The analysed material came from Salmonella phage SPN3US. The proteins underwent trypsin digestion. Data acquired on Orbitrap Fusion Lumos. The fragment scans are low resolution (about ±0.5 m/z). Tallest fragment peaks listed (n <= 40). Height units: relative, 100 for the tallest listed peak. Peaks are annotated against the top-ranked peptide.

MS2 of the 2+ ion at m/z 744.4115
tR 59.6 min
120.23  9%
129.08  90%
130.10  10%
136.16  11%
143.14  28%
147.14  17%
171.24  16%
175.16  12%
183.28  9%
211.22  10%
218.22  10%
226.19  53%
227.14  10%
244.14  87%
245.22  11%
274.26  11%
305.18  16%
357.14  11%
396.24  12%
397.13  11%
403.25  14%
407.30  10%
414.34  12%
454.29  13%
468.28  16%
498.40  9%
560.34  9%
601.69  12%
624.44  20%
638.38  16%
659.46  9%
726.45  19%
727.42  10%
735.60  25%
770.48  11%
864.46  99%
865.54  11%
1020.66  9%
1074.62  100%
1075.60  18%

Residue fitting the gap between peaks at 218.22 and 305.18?
The separation is 86.96, consistent with serine (S) at residue mass 87.03.

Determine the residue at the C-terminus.
Residue: lysine (K).

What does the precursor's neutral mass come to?
1486.808 Da. Working: subtract the proton mass 1.00728 from the m/z, then multiply by 2.

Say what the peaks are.
y1 (147.14), y2 (218.22), y3 (305.18), y4 (468.28), y6 (638.38), y8 (864.46), y10 (1074.62), y12^2+ (659.46), b2 (171.24), b4 (414.34), b6 (624.44), b9^2+ (454.29), b10 (1020.66), y1-H2O (129.08), b4-H2O (396.24), a2 (143.14), prec-H2O^2+ (735.60), imm(Y) (136.16), y8 iso1 (865.54), y10 iso1 (1075.60)

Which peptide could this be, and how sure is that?
GIDKPIPEGLYSAK
ID confidence: 99%

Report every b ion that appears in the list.
b2, b4, b6, b9 and b10.

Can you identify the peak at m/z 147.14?
m/z 147.14 represents y1, namely the last residue (K), charge 1+.